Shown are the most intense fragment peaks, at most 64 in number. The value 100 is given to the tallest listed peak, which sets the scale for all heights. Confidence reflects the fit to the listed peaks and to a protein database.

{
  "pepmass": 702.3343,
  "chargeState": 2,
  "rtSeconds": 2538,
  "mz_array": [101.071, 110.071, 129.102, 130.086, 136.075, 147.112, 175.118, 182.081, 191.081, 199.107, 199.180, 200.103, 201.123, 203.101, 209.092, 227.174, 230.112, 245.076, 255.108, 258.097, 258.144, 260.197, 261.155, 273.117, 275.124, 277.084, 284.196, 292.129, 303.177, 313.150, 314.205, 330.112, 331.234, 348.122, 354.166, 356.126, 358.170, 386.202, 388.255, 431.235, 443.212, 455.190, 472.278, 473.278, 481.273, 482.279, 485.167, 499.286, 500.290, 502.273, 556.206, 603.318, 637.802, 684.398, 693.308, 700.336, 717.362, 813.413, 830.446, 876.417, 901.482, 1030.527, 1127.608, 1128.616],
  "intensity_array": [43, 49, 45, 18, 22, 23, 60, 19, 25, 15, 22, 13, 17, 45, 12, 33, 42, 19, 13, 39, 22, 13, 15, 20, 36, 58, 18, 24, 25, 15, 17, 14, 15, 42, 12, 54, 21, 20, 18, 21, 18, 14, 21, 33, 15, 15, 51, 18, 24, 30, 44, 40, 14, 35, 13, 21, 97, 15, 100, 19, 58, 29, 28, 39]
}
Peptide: EPM[+15.9949]EALNTAQGAR, very strong
Formula: C56H94N18O22S; Theoretical neutral mass: 1402.6511 Da; Matched intensity: 43%; Cleavages seen: 9 of 12; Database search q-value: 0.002; Species: Mus musculus; Stretches of unproven order: E1-M3, G11-A12
Labelled peaks:
y1 175.118
y3 303.177
y4 431.235
y5 502.273
y6 603.318
y7 717.362
y8 830.446
y9 901.482
y10 1030.527
y7-NH3 700.336
y8-NH3 813.413
b2-H2O 209.092
b3-H2O 356.126
b4-H2O 485.167
b5-H2O 556.206
a2 199.107
internal-M[+15.9949]EA-H2O 330.112
internal-M[+15.9949]EA 348.122
internal-TAQG 358.170
immonium Q 101.071

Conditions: Species: Mus musculus. Experimental condition: genotype: wild type. Peptides were produced with trypsin as the protease. The fragmentation method was HCD, and the measurements were made on Q Exactive Plus.